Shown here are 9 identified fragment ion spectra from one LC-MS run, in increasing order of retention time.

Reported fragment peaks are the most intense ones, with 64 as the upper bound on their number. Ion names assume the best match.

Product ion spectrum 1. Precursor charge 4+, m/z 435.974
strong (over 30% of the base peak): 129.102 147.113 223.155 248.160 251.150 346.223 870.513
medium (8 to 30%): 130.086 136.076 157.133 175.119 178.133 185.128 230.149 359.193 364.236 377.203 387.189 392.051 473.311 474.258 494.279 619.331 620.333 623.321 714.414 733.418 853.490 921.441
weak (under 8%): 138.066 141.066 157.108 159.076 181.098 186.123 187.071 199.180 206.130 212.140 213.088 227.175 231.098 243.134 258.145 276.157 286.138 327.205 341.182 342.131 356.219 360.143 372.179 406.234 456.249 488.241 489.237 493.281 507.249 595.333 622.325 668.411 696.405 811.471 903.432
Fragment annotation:
- 129.102: y1-H2O
- 147.113: y1
- 130.086: y1-NH3
- 359.193: y3-H2O
- 377.203: y3
- 157.133: a2
- 185.128: b2
- 474.258: y4
- 921.441: b9-H2O
- 258.145: y2-H2O
- 456.249: y4-H2O
- 276.157: y2
Best hit: LAGKDEHSTVTQPTEK (good, 90%)
Theoretical neutral mass: 1739.8690 Da; Cleavages seen: 5 of 15; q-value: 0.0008; From protein: Putative lipoprotein (BG04_3390, A0A0B6AJT6); Residues: 189-204

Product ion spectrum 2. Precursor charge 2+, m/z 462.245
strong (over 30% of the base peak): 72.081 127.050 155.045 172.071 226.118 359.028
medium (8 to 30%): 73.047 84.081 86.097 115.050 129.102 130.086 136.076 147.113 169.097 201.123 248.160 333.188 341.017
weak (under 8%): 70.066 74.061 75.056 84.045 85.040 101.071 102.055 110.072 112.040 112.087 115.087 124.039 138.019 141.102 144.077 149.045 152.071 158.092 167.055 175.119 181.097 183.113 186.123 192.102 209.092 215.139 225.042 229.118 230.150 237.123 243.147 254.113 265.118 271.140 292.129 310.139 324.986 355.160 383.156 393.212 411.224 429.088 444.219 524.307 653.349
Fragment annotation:
- 172.071: b2
- 155.045: b2-NH3
- 72.081: Imm-V
- 84.081: Imm-K-NH3
- 147.113: y1
- 248.160: y2
- 129.102: y1-H2O
- 130.086: y1-NH3
- 86.097: Imm-L/I
- 201.123: int. VE-CO
- 136.076: Imm-Y
- 229.118: int. VE
- 411.224: y3
- 524.307: y4
- 144.077: a2
- 230.150: y2-H2O
- 254.113: b3-NH3
- 102.055: Imm-E
- 84.045: Imm-E-H2O
- 271.140: b3
- 265.118: int. YT
- 243.147: a3
- 653.349: y5
- 237.123: int. YT-CO
- 74.061: Imm-T
- 383.156: b4-NH3
- 393.212: y3-H2O
Best hit: GNVEIYTK (firm, 99%)
Theoretical neutral mass: 922.4760 Da; Cleavages seen: 6 of 7; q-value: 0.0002; From protein: Dihydrolipoyl dehydrogenase (lpdA, A0A0B6AH20); Residues: 231-238

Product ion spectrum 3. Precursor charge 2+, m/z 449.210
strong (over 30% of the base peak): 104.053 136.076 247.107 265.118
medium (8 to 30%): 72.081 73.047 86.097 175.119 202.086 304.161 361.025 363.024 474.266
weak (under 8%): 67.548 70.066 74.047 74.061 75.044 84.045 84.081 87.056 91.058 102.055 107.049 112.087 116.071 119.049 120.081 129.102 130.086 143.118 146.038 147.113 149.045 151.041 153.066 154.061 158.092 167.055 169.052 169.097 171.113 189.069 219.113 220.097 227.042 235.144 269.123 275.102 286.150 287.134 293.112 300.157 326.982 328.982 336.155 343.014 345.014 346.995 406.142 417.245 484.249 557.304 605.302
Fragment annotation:
- 104.053: Imm-M
- 265.118: a2
- 136.076: Imm-Y
- 474.266: y4
- 304.161: y2
- 175.119: y1
- 86.097: Imm-L/I
- 102.055: a1
- 84.045: Imm-E-H2O
- 417.245: y3
- 143.118: int. GI-CO
- 275.102: b2-H2O
- 605.302: y5
- 406.142: b3-H2O
- 287.134: y2-NH3
- 286.150: y2-H2O
- 171.113: int. GI
- 293.112: b2
- 158.092: y1-NH3
- 112.087: Imm-R-NH3
- 189.069: int. MG
- 300.157: int. GIE
Best hit: EYMGIER (firm, 99%)
Theoretical neutral mass: 896.4062 Da; Cleavages seen: 5 of 6; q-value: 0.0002; From protein: thioredoxin-dependent peroxiredoxin (BG04_2706, A0A0B6AQW8); Residues: 114-120

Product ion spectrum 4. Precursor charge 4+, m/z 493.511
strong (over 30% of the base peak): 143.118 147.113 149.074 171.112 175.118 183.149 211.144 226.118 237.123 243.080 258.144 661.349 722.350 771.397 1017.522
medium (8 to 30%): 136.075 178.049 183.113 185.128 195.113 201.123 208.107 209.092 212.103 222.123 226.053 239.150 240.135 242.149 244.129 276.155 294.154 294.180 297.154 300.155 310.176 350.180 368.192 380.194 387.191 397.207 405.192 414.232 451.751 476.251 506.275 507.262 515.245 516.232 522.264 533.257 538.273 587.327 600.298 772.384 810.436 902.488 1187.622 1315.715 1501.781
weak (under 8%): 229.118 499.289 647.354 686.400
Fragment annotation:
- 147.113: y1
- 661.349: y5
- 258.144: y2-H2O
- 771.397: y6-H2O
- 243.080: b2-NH3
- 1017.522: y8
- 276.155: y2
- 515.245: y4-H2O
- 533.257: y4
- 387.191: y3-H2O
- 902.488: y7
- 772.384: y6-NH3
- 516.232: y4-NH3
- 300.155: int. LAD
- 397.207: int. PLAD
- 1501.781: y13
- 405.192: y3
- 1315.715: y11
- 451.751: y7²⁺
- 414.232: int. DKAV
- 1187.622: y10
Best hit: MQPLADKAVDLQKQEEK (firm, 99%)
Theoretical neutral mass: 1970.0143 Da; Cleavages seen: 10 of 16; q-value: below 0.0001; From protein: Valine--tRNA ligase (valS, A0A0B6APW8); Residues: 368-384

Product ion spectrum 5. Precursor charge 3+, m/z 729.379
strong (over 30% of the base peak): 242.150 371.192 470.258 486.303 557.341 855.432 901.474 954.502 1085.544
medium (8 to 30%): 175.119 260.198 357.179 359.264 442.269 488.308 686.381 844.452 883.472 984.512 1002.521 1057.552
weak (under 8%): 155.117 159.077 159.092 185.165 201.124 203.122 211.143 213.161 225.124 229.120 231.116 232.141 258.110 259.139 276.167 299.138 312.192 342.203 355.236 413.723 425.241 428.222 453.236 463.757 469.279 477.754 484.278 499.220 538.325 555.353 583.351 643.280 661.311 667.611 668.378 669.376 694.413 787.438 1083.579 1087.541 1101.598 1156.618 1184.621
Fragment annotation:
- 855.432: b8
- 954.502: b9
- 557.341: y5
- 1085.544: b10
- 901.474: y9
- 486.303: y4
- 242.150: int. IQ
- 844.452: y8
- 1002.521: y10
- 984.512: y10-H2O
- 1057.552: a10
- 686.381: y6
- 883.472: y9-H2O
- 175.119: y1
- 469.279: y4-NH3
- 669.376: b6
- 185.165: a2
- 203.122: int. VM-CO
- 201.124: int. VT
- 787.438: y7
- 1156.618: a11
- 668.378: y6-H2O
- 213.161: b2
- 312.192: int. PIT
- 1101.598: y11
- 159.077: int. TG
- 276.167: y2
- 1083.579: y11-H2O
- 428.222: b8²⁺
- 1184.621: b11
- 231.116: int. VM
- 211.143: int. PI
- 259.139: y2-NH3
- 477.754: b9²⁺
- 413.723: y8-H2O²⁺
Best hit: VIQRGDADVMVTGGTEAPITR (firm, 99%)
Theoretical neutral mass: 2185.1161 Da; Cleavages seen: 14 of 20; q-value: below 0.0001; From protein: 3-oxoacyl-[acyl-carrier-protein] synthase 2 (fabF, A0A0B6AMI2); Residues: 177-197

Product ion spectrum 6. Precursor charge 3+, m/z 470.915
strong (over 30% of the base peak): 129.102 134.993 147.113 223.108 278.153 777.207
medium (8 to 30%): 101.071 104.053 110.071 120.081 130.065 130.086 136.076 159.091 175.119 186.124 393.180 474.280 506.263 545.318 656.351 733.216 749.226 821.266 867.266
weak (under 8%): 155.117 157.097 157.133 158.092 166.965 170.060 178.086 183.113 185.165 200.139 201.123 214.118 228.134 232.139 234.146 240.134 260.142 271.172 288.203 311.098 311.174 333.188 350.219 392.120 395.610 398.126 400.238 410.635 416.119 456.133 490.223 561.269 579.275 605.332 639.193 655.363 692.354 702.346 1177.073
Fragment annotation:
- 129.102: y1-H2O
- 278.153: y2
- 223.108: a2
- 147.113: y1
- 130.086: y1-NH3
- 136.076: Imm-Y
- 506.263: y4
- 393.180: y3
- 104.053: Imm-M
- 579.275: b5
- 260.142: y2-H2O
- 561.269: b5-H2O
- 605.332: y5
- 702.346: y6-NH3
- 692.354: b6
Best hit: SYKEALNVLDMK (firm, 99%)
Theoretical neutral mass: 1409.7225 Da; Cleavages seen: 7 of 11; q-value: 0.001; From protein: Bacterial regulatory, Fis family protein (BG04_2206, A0A0B6AK63); Residues: 284-295

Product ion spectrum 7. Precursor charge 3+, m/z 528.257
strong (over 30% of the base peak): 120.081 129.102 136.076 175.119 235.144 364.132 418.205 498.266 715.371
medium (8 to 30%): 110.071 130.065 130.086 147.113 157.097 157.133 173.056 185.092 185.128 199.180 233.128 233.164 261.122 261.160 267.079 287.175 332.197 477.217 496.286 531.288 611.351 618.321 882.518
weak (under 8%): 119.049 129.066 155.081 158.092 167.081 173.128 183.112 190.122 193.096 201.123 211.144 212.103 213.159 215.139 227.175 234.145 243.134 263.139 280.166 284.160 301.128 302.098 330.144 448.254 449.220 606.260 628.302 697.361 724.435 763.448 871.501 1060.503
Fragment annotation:
- 136.076: Imm-Y
- 175.119: y1
- 418.205: y4
- 235.144: a2
- 364.132: int. PYC
- 715.371: y7
- 618.321: y6
- 531.288: y5
- 332.197: a3
- 477.217: int. PYCI
- 1060.503: y10
- 158.092: y1-NH3
- 263.139: b2
- 606.260: int. PYCIE
- 697.361: y7-H2O
Best hit: YVPYCIEPSLGADR (firm, 99%)
Theoretical neutral mass: 1581.7497 Da; Cleavages seen: 7 of 13; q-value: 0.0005; From protein: Glycine--tRNA ligase (glyS, A0A0B6AN91); Residues: 322-335

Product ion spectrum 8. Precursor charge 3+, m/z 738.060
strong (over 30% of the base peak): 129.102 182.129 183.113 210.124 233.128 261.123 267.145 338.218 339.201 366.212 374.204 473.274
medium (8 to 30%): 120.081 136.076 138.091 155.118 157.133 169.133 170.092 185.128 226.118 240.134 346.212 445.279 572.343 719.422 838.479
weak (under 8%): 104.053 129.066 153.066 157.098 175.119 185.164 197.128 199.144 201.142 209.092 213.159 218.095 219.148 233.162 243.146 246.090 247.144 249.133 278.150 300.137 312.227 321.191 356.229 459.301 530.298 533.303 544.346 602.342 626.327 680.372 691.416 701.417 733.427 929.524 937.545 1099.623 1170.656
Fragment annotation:
- 602.342: y5
- 218.095: a2
- 175.119: y1
- 246.090: b2
- 701.417: y6
- 1099.623: y10
- 1170.656: y11
- 929.524: y8
- 104.053: Imm-M
Best hit: NMLGLVCDPVAGLVEVPCVKR (good, 90%)
Theoretical neutral mass: 2211.1578 Da; Cleavages seen: 7 of 20; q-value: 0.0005; From protein: L-serine dehydratase (sdaAA, A0A0B6AWW2); Residues: 202-222

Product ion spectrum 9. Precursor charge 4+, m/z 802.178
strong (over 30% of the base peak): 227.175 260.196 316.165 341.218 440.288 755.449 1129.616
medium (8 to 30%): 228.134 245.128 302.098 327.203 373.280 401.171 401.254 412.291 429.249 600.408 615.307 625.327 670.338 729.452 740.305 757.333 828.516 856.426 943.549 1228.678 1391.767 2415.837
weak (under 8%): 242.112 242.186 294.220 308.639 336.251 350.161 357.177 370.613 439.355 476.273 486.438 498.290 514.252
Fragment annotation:
- 341.218: b3
- 316.165: int. PFA
- 227.175: b2
- 1129.616: y10
- 260.196: y2
- 440.288: b4
- 755.449: b7
- 1228.678: y11
- 600.408: y5
- 943.549: y8
- 729.452: y6
- 412.291: a4
- 373.280: y3
- 828.516: y7
- 228.134: int. LN
- 245.128: int. PF
- 327.203: int. LNV
- 429.249: int. PFAI
- 302.098: int. GED
- 357.177: int. ENI
- 242.186: y2-H2O
Best hit: ILNVPFAIADATSLTETGYVGEDVENILLK (good, 90%)
Theoretical neutral mass: 3204.6806 Da; Cleavages seen: 12 of 29; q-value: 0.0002; From protein: ATP-dependent Clp protease ATP-binding subunit ClpX (clpX, A0A0B6AP09); Residues: 132-161

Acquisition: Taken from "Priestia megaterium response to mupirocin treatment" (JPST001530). In terms of species, the sample is from Priestia megaterium NBRC 15308 = ATCC 14581. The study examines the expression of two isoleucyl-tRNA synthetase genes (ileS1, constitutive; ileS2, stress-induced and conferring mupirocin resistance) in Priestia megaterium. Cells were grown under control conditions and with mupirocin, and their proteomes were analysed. Sample conditions: strain: NBRC 15308 (ATCC 14581). Protein cleavage by trypsin. Instrument used: Q Exactive.